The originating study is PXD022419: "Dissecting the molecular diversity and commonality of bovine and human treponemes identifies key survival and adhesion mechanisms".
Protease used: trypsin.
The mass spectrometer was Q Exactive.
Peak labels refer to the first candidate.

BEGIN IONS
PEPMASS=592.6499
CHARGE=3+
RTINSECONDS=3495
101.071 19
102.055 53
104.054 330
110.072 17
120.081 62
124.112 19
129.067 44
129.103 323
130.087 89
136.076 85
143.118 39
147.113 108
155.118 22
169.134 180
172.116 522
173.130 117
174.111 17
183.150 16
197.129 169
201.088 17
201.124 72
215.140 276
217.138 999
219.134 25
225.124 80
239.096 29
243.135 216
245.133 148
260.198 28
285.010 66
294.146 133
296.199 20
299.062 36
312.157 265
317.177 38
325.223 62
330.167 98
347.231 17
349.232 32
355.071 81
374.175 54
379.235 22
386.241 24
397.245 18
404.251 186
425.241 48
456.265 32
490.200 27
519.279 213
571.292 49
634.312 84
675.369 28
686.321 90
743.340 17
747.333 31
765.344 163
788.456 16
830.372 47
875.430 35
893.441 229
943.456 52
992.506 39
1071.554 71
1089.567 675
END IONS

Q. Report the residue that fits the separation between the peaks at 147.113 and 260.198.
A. It works out to 113.085, which fits leucine or isoleucine (L/I) (residue mass 113.084).

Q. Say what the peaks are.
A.
- 147.113: y1
- 260.198: y2
- 347.231: y3
- 404.251: y4
- 519.279: y5
- 634.312: y6
- 765.344: y7
- 893.441: y8
- 992.506: y9
- 1089.567: y10
- 245.133: b2
- 374.175: b3
- 129.103: y1-H2O
- 130.087: y1-NH3
- 386.241: y4-H2O
- 747.333: y7-H2O
- 875.430: y8-H2O
- 1071.554: y10-H2O
- 217.138: a2
- 169.134: internal PV-CO
- 173.130: internal IS-CO
- 197.129: internal PV
- 201.124: internal IS
- 215.140: internal IE-CO
- 225.124: internal IE-H2O
- 243.135: internal IE
- 312.157: internal EIS-H2O
- 325.223: internal PVK
- 330.167: internal EIS
- 397.245: internal SIPV
- 456.265: internal PVKM
- 490.200: internal KMDN[Deamidated]
- 571.292: internal PVKMD
- 686.321: internal PVKMDN[Deamidated]
- 102.055: imm E
- 104.054: imm M

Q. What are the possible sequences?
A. MIEISIPVKMDN[Deamidated]GSIK, very strong

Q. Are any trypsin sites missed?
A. The sequence shows 1: after K9.